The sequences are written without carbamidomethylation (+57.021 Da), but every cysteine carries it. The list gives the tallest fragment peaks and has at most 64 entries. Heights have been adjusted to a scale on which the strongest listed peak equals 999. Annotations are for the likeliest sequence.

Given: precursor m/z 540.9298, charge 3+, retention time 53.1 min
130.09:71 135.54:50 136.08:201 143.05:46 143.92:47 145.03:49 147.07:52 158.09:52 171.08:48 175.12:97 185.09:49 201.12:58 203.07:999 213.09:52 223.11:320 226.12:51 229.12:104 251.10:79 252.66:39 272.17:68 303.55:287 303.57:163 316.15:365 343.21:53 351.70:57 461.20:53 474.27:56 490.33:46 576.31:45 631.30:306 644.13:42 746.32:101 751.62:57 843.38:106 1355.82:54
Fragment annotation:
175.12	y1
272.17	y2
343.21	y3
631.30	y5
316.15	y5²⁺
746.32	y6
843.38	y7
251.10	b2
158.09	y1-NH3
223.11	a2
185.09	int. SP
201.12	int. IS
213.09	int. PD
229.12	int. DL
136.08	Y immonium
Best match: SYVDLISPDCQAPR
How sure: 99%
Calculated monoisotopic mass: 1619.7614 Da
Error: +3.8 ppm
Explained intensity: 46%
Cleavages seen: 7 of 13
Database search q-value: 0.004
From protein: Transcobalamin-2 (TCN2, A0A9L0TR27)
Residues: 510-523
Protein's organism: Equus caballus
Order not fixed by the main ion series: S1-Y2, V3-S7, C10-Q11

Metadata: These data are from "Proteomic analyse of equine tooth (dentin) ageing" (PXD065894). Sample source (organism): Equus caballus. Digestion: trypsin. Recorded on Q Exactive HF.